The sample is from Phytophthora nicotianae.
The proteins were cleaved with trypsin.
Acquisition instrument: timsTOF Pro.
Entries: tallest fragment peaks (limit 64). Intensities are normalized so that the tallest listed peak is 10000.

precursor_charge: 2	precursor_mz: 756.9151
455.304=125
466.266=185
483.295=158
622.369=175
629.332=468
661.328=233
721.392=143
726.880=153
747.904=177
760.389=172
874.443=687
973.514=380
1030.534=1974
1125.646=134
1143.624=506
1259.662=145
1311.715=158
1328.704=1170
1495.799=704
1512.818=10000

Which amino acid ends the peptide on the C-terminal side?
Arginine (R).

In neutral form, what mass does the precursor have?
Take the m/z, subtract 1.00728, multiply what remains by 2, and you get 1511.816 Da.

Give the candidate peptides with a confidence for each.
ALANLGVNVDNKER
Estimated probability: 0.99

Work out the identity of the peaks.
466.266 b5-NH3, 483.295 b5, 622.369 b7-NH3, 629.332 y11 2+, 661.328 y5, 721.392 y13 2+, 747.904 prec-H2O 2+, 760.389 y6, 874.443 y7, 973.514 y8, 1030.534 y9, 1143.624 y10, 1328.704 y12, 1512.818 prec

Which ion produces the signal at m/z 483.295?
m/z 483.295 is identified as b5, representing the first 5 residues (ALANL), charge 1+.